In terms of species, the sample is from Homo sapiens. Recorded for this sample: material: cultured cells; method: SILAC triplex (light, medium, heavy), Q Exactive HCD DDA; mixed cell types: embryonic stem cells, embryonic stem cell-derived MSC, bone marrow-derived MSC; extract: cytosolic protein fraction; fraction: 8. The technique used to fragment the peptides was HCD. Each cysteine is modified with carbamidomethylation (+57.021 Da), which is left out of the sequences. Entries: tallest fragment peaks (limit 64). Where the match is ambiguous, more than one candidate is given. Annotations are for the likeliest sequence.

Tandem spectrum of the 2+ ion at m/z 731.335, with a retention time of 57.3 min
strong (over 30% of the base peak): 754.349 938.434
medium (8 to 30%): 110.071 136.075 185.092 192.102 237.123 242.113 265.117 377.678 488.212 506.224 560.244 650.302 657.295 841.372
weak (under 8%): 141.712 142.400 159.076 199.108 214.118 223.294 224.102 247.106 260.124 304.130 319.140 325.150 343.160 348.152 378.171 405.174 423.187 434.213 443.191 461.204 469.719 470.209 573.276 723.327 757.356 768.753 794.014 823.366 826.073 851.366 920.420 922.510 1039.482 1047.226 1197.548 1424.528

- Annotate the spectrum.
  imm(H) = 110.071, imm(Y) = 136.075, TG internal = 159.076, PS internal = 185.092, TP internal = 199.108, PGS-H2O internal = 224.102, a2 = 237.123, PGS internal = 242.113, b2-H2O = 247.106, TGT internal = 260.124, b2 = 265.117, b3-H2O = 304.130, y2 = 319.140, y7++ = 377.678, b4-H2O = 405.174, b4 = 423.187, y9++ = 469.719, b5-H2O = 506.224, y5 = 560.244, PPPGSH internal = 573.276, y6 = 657.295, y7 = 754.349, y8-H2O = 823.366, y8 = 841.372, y9-H2O = 920.420, y9 = 938.434, y10 = 1039.482, y12 = 1197.548

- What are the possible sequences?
  YTGTTPSPPPGSHY
Match probability: 99%
Next best: none

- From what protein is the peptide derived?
  Histone-arginine methyltransferase CARM1 (CARM1, Q86X55), residues 476 to 489.

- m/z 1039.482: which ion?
  That's y10 at m/z 1039.482, in other words the last 10 residues (TPSPPPGSHY), charge 1+.